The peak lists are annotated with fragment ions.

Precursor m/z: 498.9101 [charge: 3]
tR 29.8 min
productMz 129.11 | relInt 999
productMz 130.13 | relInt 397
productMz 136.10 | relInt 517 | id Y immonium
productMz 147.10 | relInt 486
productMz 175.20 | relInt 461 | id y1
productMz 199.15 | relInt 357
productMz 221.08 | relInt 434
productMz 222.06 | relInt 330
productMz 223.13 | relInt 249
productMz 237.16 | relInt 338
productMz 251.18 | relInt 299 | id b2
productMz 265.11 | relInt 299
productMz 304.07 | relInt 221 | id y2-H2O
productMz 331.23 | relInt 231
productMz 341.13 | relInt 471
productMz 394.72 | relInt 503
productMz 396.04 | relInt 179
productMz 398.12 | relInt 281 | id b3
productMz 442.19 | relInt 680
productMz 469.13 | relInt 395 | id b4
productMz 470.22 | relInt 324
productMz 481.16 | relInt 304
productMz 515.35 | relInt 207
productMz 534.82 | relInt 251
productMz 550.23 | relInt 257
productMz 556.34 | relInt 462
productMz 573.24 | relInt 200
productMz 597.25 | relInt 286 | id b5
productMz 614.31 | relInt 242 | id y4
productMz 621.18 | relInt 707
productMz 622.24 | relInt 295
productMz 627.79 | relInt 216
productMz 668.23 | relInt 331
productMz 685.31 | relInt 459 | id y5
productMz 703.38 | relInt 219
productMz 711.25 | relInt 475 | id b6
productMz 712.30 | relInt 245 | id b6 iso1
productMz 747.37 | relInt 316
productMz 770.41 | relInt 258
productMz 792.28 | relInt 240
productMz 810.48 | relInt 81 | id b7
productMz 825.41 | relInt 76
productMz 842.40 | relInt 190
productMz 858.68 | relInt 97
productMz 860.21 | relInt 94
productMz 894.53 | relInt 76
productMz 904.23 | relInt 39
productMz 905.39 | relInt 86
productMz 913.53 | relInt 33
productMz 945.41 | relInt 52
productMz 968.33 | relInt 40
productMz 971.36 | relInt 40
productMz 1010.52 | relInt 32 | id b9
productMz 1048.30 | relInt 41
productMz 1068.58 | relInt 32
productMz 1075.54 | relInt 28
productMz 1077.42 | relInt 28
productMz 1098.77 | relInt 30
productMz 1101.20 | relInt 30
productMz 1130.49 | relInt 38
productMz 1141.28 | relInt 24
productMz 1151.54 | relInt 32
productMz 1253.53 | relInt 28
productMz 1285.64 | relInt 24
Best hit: HIFAQNVAEYM[Oxidation]R [99%]
Modified residues: oxidation on M11
Elemental formula: C66H99N19O19S
Precursor mass error: -0.0 ppm
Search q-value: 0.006
Order not shown by the fragments: H1-I2, Y10-M11

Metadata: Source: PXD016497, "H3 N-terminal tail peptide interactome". Species: Xenopus laevis. The study asks why the histone variant H3.3, and in particular its serine 31, is required for Xenopus gastrulation. Biotinylated H3.3 N-terminal tail peptides (wild type, S31A, phospho-mimic S31D) were used as baits in pull-downs from interphase or mitotic Xenopus egg extracts to identify proteins attracted or repelled by the S31 change. Recorded for this sample: material: egg extract; extract: biotinylated H3.3 N-terminal tail peptide pull-down, streptavidin beads. Cleaved with trypsin. Fragmentation by HCD; spectra measured on Orbitrap Fusion. Expect fragment mass errors of up to 0.5 m/z.